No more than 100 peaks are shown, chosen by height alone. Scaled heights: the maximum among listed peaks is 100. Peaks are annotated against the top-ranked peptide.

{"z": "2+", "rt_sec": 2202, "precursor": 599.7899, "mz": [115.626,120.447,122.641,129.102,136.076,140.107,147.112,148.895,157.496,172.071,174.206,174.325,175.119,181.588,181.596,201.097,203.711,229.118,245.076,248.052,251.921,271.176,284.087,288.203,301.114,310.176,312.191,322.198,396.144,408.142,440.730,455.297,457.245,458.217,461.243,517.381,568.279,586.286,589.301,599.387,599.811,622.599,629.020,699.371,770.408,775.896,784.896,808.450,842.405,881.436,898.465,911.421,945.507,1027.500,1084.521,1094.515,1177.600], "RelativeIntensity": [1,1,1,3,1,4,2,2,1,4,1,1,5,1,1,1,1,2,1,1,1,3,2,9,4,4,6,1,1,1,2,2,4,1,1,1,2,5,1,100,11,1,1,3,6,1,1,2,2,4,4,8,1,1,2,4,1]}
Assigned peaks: 147.112 = y1 +K, 310.176 = y2 +Y, 457.245 = y3 +F, 586.286 = y4 +E, 699.371 = y5 +I, 770.408 = y6 +A, 898.465 = y7 +Q, 1027.500 = y8 +E, 1084.521 = y9 +G, 172.071 = b2 +NG, 301.114 = b3 +E, 129.102 = y1-H2O, 568.279 = y4-H2O, 881.436 = y7-NH3, 440.730 = y7-H2O²⁺, 284.087 = b3-NH3, 136.076 = Y immonium
Peptide call: NGEQAIEFYK
Assignment confidence: high, 99%
Mods: none
Formula: C54H79N13O18
Matched intensity: 22%
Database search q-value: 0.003
From protein: Putative glyoxalase/bleomycin resistance protein/dioxygenase (NVIE_025150, A0A060HJQ9)
Observed mass: 1197.565 Da
Residues the ladder does not order: none

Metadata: Experimental condition: organism: Acanthamoeba castellanii; extract: acid-extracted histones. Peptides were produced with trypsin as the protease. Mass spectrometer: Orbitrap Fusion Lumos. Fragmentation method: HCD.